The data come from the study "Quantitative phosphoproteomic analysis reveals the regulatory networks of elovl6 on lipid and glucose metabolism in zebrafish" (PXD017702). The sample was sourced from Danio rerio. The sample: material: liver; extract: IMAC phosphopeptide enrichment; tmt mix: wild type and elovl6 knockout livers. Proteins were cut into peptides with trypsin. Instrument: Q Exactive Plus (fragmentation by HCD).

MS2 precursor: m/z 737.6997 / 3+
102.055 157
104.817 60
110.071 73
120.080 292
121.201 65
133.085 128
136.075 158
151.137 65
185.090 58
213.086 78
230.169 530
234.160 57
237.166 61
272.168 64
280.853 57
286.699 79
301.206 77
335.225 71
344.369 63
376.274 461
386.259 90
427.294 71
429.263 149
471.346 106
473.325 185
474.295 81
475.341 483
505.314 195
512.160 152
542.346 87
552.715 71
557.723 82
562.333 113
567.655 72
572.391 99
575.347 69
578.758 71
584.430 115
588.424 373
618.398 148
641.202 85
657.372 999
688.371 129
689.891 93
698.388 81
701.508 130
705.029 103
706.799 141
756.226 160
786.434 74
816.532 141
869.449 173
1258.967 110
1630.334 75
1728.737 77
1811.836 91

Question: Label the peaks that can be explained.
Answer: 657.372 b4, 230.169 cleaved tag, 475.341 y2, 588.424 y3, 869.449 b6, 102.055 imm(E), 429.263 b2, 816.532 y5, 701.508 y4, 584.430 internal LLK[TMT6plex], 705.029 p-98^3, 542.346 b3, 301.206 b1

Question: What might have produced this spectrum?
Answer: [TMT6plex]-AQLDPDDS[Phospho]DEDLLK[TMT6plex]V
ID confidence: confident
Alternative assignments: n/a

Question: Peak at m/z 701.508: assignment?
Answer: m/z 701.508: y4, the last 4 residues (LLKV), charge 1+.

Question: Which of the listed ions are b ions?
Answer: b1, b2, b3, b4 and b6.

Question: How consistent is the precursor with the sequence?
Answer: The calculated value is m/z 737.6993, and the resulting error is +0.5 ppm.

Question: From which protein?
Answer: Cation-independent mannose 6-phosphate receptor (igf2r, Q2TTK0), residues 2445 to 2459.